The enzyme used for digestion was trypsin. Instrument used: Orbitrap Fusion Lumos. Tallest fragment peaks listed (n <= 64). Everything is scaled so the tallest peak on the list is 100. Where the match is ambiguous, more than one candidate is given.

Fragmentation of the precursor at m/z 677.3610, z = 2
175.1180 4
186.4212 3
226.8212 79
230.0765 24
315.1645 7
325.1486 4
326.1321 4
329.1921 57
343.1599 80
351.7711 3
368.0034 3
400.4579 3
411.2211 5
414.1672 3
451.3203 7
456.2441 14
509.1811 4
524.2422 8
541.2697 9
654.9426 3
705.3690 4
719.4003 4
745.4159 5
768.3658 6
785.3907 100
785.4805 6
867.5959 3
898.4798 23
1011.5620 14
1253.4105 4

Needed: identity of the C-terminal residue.
That is arginine (R).

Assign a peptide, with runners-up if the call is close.
NDLLIPFPDGPR, near certain

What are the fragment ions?
y1: 175.1180
y3: 329.1921
y5: 541.2697
y7: 785.3907
y8: 898.4798
y9: 1011.5620
b2: 230.0765
b3: 343.1599
b4: 456.2441
y5-NH3: 524.2422
y7-NH3: 768.3658
b3-H2O: 325.1486
b3-NH3: 326.1321
a3: 315.1645

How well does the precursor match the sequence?
Computed m/z 677.3617, giving -1.0 ppm error.

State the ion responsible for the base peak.
The signal at m/z 785.3907 corresponds to y7, namely the last 7 residues (PFPDGPR), charge 1+.